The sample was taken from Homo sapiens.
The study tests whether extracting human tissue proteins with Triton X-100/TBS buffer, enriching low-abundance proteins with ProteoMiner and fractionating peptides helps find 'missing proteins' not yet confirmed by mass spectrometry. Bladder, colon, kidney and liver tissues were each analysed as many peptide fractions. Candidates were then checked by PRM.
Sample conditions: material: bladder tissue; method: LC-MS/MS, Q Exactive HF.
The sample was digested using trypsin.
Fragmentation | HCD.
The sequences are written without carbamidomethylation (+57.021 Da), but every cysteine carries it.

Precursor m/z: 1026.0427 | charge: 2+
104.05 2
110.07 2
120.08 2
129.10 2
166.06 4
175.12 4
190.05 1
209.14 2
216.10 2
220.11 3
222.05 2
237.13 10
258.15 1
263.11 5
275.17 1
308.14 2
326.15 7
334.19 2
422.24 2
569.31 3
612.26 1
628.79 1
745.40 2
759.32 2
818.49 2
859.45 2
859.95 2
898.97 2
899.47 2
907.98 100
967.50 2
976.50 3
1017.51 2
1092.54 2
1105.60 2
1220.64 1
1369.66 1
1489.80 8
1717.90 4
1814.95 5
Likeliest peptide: VHPPMPSSLSAEAQAFLLR (0.90)
Elemental formula: C92H147N25O26S
Calculated monoisotopic mass: 2050.0670 Da
Precursor mass error: +1.9 ppm
Matched intensity: 81%
Backbone bonds with an ion: 7 of 18
Neutral mass: 2050.071 Da
Peak labels:
175.12	y1
818.49	y7
1105.60	y10
1489.80	y14
745.40	y14++
1717.90	y16
859.45	y16++
1814.95	y17
907.98	y17++
976.50	y18++
237.13	b2
334.19	b3
898.97	y17-H2O++
899.47	y17-NH3++
967.50	y18-H2O++
209.14	a2
326.15	int. PPM
104.05	M immonium
110.07	H immonium
120.08	F immonium
859.95	y16++ 13C